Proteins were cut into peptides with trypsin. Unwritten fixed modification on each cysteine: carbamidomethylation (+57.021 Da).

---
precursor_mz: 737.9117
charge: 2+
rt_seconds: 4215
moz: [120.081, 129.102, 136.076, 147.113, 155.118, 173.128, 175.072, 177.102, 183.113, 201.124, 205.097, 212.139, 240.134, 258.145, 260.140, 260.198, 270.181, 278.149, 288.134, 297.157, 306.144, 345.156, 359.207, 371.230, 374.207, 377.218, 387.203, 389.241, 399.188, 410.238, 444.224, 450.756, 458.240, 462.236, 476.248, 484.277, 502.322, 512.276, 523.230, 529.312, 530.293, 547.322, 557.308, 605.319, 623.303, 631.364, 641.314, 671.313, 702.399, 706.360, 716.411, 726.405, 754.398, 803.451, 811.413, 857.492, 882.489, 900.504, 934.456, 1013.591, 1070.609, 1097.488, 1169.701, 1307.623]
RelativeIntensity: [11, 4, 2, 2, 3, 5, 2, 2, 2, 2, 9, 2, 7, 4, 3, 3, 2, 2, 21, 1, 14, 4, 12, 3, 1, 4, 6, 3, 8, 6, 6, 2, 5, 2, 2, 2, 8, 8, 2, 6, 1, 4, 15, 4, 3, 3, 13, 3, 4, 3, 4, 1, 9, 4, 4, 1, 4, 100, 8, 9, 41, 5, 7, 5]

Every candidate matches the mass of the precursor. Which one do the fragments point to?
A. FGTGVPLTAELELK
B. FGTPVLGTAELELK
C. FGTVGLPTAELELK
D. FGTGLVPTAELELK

C, i.e. FGTVGLPTAELELK. The b and y ion matches total 11 for A, 9 for B, 14 for C and 12 for D.

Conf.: 99%
Ions assigned:
147.113 y1
260.198 y2
389.241 y3
502.322 y4
631.364 y5
702.399 y6
803.451 y7
900.504 y8
450.756 y8++
1013.591 y9
1070.609 y10
205.097 b2
306.144 b3
462.236 b5
129.102 y1-H2O
371.230 y3-H2O
882.489 y8-H2O
288.134 b3-H2O
387.203 b4-H2O
444.224 b5-H2O
557.308 b6-H2O
177.102 a2
278.149 a3
173.128 TV-CO internal
183.113 TV-H2O internal
201.124 TV internal
240.134 GTV-H2O internal
258.145 GTV internal
270.181 VGL internal
399.188 PTAE internal
641.314 PTAELE internal
120.081 imm. F